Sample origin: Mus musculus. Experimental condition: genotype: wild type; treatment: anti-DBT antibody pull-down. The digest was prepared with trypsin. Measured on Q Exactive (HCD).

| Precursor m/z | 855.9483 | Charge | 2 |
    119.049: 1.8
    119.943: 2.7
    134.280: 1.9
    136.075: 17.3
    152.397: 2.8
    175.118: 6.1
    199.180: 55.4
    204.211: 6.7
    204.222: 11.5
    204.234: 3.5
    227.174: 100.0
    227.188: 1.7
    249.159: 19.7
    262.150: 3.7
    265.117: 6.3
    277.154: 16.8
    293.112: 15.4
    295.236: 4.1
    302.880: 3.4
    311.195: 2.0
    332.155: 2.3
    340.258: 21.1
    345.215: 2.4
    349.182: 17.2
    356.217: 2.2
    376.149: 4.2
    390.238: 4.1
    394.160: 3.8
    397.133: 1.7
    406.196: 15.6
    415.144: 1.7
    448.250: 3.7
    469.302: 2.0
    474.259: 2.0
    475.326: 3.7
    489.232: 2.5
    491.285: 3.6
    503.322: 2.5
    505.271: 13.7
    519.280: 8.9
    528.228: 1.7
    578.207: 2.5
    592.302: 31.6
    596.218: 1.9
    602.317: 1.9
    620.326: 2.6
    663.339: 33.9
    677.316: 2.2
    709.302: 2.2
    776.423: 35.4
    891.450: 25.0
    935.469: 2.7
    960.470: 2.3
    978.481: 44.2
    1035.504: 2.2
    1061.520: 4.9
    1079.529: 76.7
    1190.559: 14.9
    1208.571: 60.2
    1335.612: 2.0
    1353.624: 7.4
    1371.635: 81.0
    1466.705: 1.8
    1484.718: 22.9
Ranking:
1. LLIYSTSNLNSGVSSR: 75%
Measured neutral mass: 1709.882 Da
Interpreted peaks:
b2 227.174
y13 1371.635
y12 1208.571
a2 199.180
y6 592.302
y14 1484.718
b3 340.258
IY-CO internal 249.159
immonium Y 136.075
y3 349.182
IY internal 277.154
y5 505.271
y13-H2O 1353.624
y1 175.118
LIY internal 390.238
a4 475.326
y2 262.150
y4 448.250
b4 503.322
y3-NH3 332.155
y13-H2O++ 677.316
y14-H2O 1466.705